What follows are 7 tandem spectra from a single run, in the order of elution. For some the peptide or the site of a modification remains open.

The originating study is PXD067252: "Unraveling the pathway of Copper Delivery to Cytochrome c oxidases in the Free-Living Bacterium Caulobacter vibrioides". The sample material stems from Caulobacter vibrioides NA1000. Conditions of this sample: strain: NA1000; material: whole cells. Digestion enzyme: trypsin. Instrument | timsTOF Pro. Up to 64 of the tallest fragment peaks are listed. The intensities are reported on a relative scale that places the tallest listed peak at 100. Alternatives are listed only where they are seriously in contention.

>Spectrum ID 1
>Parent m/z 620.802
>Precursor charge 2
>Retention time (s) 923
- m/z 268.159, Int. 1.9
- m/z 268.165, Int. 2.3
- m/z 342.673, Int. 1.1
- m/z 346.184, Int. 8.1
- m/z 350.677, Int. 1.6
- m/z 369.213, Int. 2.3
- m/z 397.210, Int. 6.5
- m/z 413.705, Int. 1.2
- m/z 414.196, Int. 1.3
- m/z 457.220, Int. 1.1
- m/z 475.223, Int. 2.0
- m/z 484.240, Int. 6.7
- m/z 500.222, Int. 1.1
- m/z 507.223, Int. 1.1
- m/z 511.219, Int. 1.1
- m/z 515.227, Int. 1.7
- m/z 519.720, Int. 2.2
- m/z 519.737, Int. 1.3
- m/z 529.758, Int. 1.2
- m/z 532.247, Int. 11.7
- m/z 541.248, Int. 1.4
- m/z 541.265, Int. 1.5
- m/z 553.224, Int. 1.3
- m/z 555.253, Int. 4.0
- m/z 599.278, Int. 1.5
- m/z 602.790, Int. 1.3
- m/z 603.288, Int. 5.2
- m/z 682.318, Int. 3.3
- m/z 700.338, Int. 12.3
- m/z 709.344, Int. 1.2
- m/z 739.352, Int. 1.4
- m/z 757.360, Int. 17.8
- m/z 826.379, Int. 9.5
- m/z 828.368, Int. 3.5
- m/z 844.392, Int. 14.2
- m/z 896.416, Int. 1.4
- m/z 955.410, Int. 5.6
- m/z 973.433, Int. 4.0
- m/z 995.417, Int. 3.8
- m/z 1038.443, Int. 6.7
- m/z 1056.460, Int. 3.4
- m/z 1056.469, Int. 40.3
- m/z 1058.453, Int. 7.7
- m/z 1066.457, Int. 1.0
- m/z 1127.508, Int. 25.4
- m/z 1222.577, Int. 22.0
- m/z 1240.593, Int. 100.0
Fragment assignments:
m/z 346.184: y4
m/z 475.223: y5
m/z 532.247: y6
m/z 603.288: y7
m/z 700.338: y8
m/z 350.677: y8²⁺
m/z 757.360: y9
m/z 844.392: y10
m/z 973.433: y11
m/z 1056.469: y12
m/z 1127.508: y13
m/z 268.165: b3
m/z 397.210: b4
m/z 484.240: b5
m/z 541.265: b6
m/z 709.344: b8
m/z 457.220: y5-H2O
m/z 515.227: y6-NH3
m/z 682.318: y8-H2O
m/z 739.352: y9-H2O
m/z 826.379: y10-H2O
m/z 519.737: y12-H2O²⁺
m/z 555.253: y13-H2O²⁺
m/z 369.213: a4
m/z 1240.593: precursor
Best hit: LAT[-18.0106]ESGPAGEGGGR
Estimated probability: 0.85
PTMs: dehydration on T3; Matched intensity: 80%; Residues whose order the peaks leave open: G11-R14

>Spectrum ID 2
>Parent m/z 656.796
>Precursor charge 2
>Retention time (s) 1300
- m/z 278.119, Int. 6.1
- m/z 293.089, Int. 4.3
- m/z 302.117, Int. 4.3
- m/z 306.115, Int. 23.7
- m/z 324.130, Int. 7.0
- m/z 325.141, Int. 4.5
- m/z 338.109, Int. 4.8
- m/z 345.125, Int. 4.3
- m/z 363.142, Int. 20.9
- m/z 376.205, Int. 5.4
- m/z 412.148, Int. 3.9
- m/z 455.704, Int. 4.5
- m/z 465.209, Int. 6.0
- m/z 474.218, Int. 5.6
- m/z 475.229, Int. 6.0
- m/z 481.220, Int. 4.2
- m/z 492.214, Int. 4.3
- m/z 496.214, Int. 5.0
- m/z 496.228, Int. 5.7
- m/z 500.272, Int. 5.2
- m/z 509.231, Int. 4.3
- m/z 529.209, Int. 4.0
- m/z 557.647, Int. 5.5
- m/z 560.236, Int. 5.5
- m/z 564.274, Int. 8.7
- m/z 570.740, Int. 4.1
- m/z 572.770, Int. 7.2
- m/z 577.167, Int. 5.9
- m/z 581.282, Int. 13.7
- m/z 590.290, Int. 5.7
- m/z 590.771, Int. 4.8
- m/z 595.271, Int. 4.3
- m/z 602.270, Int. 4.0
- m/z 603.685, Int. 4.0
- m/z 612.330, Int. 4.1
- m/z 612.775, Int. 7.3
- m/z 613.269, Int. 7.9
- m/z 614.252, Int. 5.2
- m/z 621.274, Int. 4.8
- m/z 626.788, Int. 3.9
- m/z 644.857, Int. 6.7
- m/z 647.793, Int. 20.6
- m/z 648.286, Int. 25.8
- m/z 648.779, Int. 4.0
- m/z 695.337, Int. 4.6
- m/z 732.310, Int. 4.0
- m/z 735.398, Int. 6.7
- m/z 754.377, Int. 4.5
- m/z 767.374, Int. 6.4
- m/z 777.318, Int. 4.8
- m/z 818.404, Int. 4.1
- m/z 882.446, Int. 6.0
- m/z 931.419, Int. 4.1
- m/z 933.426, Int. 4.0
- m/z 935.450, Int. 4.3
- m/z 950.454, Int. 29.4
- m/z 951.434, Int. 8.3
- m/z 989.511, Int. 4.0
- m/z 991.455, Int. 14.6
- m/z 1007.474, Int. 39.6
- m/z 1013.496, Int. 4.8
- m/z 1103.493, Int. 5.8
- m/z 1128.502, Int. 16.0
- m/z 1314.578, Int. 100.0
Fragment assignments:
m/z 581.282: y5
m/z 695.337: y6
m/z 950.454: y9
m/z 1007.474: y10
m/z 572.770: y11²⁺
m/z 621.274: y12²⁺
m/z 306.115: b3
m/z 363.142: b4
m/z 732.310: b8
m/z 496.214: b11²⁺
m/z 376.205: y3-NH3
m/z 933.426: y9-NH3
m/z 612.775: y12-NH3²⁺
m/z 345.125: b4-H2O
m/z 529.209: b6-H2O
m/z 647.793: precursor-H2O²⁺
m/z 648.286: precursor-NH3²⁺
Best hit: AD[-18.0106]HGPSANGMAFR
Estimated probability: 0.90
PTMs: dehydration on D2; Matched intensity: 38%; Residues whose order the peaks leave open: P5-A7, G9-A11, F12-R13

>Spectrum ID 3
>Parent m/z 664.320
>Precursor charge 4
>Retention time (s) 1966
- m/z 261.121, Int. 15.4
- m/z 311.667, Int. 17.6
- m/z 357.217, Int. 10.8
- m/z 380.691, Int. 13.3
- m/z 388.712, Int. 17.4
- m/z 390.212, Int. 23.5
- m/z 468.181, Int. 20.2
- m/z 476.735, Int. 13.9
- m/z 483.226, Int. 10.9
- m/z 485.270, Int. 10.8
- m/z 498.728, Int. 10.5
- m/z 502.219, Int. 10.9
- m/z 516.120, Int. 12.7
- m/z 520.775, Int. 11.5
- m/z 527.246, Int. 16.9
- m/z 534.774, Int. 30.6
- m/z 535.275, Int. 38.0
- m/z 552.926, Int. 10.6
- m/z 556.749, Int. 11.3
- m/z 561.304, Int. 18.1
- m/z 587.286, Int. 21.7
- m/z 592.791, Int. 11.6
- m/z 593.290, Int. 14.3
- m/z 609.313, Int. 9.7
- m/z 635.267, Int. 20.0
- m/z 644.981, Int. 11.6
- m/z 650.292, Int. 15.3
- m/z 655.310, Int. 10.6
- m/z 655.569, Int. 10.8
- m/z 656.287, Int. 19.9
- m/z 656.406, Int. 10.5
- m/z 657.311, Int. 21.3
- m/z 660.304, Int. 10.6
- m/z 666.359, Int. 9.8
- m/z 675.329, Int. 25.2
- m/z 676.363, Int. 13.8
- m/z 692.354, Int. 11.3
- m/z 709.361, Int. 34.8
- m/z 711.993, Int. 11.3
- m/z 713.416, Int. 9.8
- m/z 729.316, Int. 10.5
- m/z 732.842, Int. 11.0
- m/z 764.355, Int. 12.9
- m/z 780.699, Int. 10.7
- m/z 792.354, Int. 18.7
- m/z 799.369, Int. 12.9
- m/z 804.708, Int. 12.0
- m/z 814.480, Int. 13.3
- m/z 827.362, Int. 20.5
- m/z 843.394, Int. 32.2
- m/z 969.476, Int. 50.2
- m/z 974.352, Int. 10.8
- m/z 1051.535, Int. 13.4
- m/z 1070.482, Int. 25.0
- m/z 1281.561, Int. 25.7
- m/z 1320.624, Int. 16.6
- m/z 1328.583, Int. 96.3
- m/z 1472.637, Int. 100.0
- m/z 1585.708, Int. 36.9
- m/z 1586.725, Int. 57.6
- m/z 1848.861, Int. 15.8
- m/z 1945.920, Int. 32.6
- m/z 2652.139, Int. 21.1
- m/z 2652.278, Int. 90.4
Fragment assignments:
m/z 561.304: y5
m/z 675.329: y6
m/z 592.791: y11²⁺
m/z 657.311: y12²⁺
m/z 1586.725: y14
m/z 843.394: y15²⁺
m/z 1848.861: y16
m/z 1945.920: y17
m/z 485.270: b5
m/z 311.667: b6²⁺
m/z 709.361: b7
m/z 969.476: b9
m/z 534.774: b10²⁺
m/z 527.246: y10-H2O²⁺
m/z 476.735: b9-NH3²⁺
m/z 1051.535: b10-NH3
m/z 535.275: b10²⁺+i
m/z 593.290: y11²⁺+i
Best hit: KIGADHSPYVIC[+57.0215]ELSGN[+0.9840]HNGSLER
Estimated probability: 0.40
Alternative assignments: KIGADHSPYVIC[+57.0215]ELSGNHN[+0.9840]GSLER, probability 0.25

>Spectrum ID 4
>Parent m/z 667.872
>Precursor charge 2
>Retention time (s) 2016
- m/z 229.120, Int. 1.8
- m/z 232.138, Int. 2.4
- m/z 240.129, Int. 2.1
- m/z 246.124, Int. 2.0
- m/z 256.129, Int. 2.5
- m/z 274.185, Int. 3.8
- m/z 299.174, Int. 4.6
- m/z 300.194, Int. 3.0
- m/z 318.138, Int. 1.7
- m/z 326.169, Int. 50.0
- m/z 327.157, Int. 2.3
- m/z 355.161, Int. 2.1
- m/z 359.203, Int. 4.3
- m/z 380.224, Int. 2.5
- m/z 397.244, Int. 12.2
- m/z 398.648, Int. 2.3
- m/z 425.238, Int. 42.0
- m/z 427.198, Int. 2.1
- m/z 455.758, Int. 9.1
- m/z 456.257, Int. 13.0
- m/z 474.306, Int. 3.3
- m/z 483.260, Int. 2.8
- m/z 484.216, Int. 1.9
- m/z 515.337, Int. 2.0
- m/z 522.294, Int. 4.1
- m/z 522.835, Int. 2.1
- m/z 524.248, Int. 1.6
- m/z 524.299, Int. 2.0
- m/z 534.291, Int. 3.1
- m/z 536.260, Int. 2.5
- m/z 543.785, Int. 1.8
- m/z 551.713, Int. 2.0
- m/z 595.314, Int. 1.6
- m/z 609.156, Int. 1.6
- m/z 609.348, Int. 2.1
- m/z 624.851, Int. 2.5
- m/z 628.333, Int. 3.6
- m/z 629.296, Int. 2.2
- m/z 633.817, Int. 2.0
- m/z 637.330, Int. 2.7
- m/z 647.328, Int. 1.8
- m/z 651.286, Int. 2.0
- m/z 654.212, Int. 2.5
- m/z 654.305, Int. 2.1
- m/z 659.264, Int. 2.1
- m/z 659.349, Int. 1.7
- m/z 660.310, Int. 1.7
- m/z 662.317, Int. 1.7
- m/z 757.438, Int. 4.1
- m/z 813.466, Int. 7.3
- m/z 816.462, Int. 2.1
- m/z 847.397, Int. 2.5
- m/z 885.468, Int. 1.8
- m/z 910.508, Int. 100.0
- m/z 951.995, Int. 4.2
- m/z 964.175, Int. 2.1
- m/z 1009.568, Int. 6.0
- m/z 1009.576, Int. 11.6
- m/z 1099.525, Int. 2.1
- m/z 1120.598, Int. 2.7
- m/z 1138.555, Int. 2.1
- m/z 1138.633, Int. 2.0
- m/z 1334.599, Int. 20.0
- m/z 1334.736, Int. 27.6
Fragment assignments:
m/z 474.306: y4
m/z 813.466: y8
m/z 910.508: y9
m/z 455.758: y9²⁺
m/z 1009.576: y10
m/z 1138.633: y11
m/z 326.169: b3
m/z 425.238: b4
m/z 522.294: b5
m/z 1120.598: y11-H2O
m/z 397.244: a4
m/z 659.349: precursor-NH3²⁺
m/z 1334.736: precursor
m/z 229.120: int(VE)
m/z 300.194: int(SVI)
m/z 524.248: int(PGPGQS)
Best hit: PVEVPGPGQSVIR
Estimated probability: 0.80

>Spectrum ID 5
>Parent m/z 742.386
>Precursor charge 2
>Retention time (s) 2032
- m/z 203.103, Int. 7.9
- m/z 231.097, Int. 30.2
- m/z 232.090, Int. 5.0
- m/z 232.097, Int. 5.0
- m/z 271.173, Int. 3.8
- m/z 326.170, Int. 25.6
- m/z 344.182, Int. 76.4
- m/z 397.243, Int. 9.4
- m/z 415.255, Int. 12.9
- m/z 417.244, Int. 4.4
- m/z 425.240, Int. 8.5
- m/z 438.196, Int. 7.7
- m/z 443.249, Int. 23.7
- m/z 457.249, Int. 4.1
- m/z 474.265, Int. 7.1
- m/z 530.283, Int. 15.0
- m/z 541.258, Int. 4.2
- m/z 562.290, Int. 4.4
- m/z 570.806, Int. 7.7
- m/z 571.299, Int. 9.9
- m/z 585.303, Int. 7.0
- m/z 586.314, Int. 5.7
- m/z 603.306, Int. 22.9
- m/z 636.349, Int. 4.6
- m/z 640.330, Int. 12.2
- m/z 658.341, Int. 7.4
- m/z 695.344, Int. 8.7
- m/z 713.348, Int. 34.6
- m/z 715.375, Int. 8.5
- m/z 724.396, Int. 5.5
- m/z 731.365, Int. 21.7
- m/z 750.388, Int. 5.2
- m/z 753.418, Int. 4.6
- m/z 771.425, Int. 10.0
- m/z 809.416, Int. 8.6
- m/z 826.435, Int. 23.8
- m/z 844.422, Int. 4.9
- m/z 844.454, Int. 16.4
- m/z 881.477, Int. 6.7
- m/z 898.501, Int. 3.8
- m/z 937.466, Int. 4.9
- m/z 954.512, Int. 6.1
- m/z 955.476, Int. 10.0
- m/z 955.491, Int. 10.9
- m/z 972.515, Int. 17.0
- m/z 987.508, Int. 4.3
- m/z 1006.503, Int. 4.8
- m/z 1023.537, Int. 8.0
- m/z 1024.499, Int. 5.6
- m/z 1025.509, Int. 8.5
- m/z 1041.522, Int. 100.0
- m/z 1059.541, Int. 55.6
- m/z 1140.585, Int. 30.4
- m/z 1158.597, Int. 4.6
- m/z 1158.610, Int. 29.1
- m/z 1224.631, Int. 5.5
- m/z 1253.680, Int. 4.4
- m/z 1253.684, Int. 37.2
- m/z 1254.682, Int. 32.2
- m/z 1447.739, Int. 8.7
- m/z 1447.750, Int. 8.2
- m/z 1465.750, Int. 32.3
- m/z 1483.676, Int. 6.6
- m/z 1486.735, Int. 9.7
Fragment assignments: no ion series assigned
Best hit: no confident match

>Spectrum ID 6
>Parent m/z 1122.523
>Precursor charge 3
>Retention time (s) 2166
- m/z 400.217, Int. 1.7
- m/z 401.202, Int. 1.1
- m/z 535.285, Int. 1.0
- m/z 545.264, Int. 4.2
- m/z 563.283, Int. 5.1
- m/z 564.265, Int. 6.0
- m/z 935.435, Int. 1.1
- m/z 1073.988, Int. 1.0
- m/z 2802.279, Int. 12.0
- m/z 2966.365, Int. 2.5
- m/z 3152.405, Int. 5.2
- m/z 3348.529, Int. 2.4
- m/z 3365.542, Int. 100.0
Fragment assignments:
m/z 1073.988: y20²⁺
m/z 2802.279: y26
m/z 400.217: b4
m/z 563.283: b5
m/z 545.264: b5-H2O
m/z 535.285: a5
Best hit: TLNAYPQTTIDVVGHADSSGPDDYNQTLSER with an M+1 precursor
Estimated probability: 0.60

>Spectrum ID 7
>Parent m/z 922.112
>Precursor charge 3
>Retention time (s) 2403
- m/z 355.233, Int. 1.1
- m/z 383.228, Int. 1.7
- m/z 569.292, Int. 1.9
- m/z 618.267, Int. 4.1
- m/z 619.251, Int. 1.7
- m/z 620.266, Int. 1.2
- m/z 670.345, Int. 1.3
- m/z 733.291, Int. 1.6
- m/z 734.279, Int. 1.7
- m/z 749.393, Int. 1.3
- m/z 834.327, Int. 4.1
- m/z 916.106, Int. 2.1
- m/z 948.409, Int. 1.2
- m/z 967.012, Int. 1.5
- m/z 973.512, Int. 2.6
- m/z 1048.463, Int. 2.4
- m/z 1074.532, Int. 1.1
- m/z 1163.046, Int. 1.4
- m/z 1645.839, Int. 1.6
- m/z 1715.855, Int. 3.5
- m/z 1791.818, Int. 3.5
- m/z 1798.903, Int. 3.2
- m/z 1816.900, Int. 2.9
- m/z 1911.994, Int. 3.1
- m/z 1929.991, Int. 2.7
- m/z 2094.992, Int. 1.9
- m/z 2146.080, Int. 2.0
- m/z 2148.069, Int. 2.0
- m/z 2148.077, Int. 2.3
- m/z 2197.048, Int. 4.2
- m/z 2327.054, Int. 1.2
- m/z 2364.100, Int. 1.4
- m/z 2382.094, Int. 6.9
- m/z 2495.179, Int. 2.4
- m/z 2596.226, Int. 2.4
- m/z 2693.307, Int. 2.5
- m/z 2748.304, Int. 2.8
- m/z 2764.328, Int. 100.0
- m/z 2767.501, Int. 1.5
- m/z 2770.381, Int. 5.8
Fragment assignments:
m/z 619.251: y5
m/z 734.279: y6
m/z 948.409: y8
m/z 1791.818: y16
m/z 2094.992: y18
m/z 1163.046: y20²⁺
m/z 2382.094: y21
m/z 2495.179: y22
m/z 2596.226: y23
m/z 2693.307: y24
m/z 383.228: b4
m/z 569.292: b6
m/z 670.345: b7
m/z 973.512: b9
m/z 749.393: b14²⁺
m/z 1715.855: b16
m/z 1816.900: b17
m/z 1929.991: b18
m/z 2146.080: b20
m/z 2364.100: y21-H2O
m/z 1798.903: b17-H2O
m/z 1911.994: b18-H2O
m/z 355.233: a4
m/z 916.106: precursor-H2O³⁺
m/z 2764.328: precursor
Best hit: APTLGETFRPPTQTFATITDPC[+57.0215]DAR[+0.9840]
Estimated probability: 0.60
Alternative assignments: APTLGETFRPPTQ[+0.9840]TFATITDPC[+57.0215]DAR, probability 0.25